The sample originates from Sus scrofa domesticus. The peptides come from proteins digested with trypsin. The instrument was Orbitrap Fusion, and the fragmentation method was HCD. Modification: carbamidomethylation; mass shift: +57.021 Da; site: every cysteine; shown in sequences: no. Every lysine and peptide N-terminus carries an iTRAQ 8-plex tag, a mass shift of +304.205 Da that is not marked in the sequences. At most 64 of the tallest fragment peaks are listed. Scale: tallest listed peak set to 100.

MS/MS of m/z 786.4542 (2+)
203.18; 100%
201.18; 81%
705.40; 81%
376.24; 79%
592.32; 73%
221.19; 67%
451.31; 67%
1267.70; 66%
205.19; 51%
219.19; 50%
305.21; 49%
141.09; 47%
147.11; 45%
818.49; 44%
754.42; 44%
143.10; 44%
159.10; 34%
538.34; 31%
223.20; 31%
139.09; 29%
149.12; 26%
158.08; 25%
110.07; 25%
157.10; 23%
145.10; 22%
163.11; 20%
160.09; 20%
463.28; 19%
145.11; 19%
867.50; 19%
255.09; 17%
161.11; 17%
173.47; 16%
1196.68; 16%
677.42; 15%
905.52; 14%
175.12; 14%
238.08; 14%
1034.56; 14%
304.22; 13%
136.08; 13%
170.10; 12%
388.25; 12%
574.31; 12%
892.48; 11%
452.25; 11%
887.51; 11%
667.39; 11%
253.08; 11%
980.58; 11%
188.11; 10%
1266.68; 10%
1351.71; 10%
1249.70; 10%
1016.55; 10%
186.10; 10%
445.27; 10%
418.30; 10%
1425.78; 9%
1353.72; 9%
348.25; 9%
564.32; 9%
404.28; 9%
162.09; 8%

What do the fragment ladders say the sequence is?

The precursor sits at m/z 786.4542 with charge 2+, so the neutral mass is 1570.894 Da.

Series: y; read from: C-terminus; start: water plus a proton (19.018):
y1 451.31: +432.29 = K(+304.21)
y2 538.34: +87.03 = S
y3 667.39: +129.05 = E
y4 754.42: +87.03 = S
y5 867.50: +113.08 = L/I
y6 980.58: +113.08 = L/I
Last y -> MH+ (whole peptide): 591.32 = possibly T + W, after taking off the terminal +304.21

Series: b; read from: N-terminus; start: a proton (1.007):
b1 376.24: +375.23 = A with the terminal +304.21
b2 463.28: +87.04 = S
b3 592.32: +129.04 = E
b4 705.40: +113.08 = L/I
b5 818.49: +113.09 = L/I
b6 905.52: +87.03 = S
b7 1034.56: +129.04 = E
From the final b ion to the full peptide (MH+, water subtracted): 519.33 = possibly K(+304.21) + S

We match the spectrum to ASELISESK, calculated mass 1570.903 Da. The mass differences alone cannot distinguish L from I.

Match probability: 0.99
Peak assignments:
ion	m/z
a(1)+	348.25
b(1)+	376.24
b(2)-H2O+	445.27
y(1)+	451.31
b(2)+	463.28
y(2)+	538.34
a(3)+	564.32
b(3)-H2O+	574.31
b(3)+	592.32
y(3)+	667.39
b(4)+	705.40
y(4)+	754.42
b(5)+	818.49
y(5)+	867.50
b(6)-H2O+	887.51
b(6)+	905.52
y(6)+	980.58
b(7)-H2O+	1016.55
b(7)+	1034.56
y(8)+	1196.68